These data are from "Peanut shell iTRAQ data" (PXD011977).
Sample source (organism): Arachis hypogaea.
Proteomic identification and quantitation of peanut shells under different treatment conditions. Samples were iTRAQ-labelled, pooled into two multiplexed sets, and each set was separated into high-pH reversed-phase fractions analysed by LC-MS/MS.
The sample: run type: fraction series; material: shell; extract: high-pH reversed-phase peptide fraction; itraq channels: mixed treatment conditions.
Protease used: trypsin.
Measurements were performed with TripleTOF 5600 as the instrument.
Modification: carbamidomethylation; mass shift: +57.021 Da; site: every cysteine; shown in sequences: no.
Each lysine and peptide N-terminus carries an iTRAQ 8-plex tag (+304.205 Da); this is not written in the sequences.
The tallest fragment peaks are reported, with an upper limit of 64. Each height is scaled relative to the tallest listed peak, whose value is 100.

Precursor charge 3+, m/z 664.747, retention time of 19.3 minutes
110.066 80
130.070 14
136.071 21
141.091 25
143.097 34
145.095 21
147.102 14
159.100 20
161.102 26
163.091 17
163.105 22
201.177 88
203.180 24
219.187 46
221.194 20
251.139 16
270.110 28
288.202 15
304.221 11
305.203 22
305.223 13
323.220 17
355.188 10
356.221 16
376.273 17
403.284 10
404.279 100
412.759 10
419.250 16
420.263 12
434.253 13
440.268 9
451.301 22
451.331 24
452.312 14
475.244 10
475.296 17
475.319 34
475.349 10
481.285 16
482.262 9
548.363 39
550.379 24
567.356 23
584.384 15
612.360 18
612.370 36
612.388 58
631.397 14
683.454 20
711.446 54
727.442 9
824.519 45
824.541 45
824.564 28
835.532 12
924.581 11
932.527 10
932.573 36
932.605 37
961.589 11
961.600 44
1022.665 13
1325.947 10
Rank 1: VAHVLHVPGDIVK
How sure: almost certain
PTMs: only the fixed ones
Elemental formula: C78[13C]14H154N24[15N]2O22
Calculated mass: 1991.2141 Da
Share of listed intensity explained: 27%
Bond coverage: 9 of 12
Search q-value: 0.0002
Neutral mass: 1991.219 Da
Stretches of unproven order: G9-I11, V12-K13
Explained peaks: 270.110 -> internal PGD, 356.221 -> b4²⁺, 404.279 -> b1, 475.319 -> b2, 482.262 -> internal PGDIV, 550.379 -> y2, 584.384 -> a3, 612.370 -> b3, 711.446 -> b4, 824.519 -> b5, 835.532 -> y5, 932.573 -> y6, 961.589 -> b6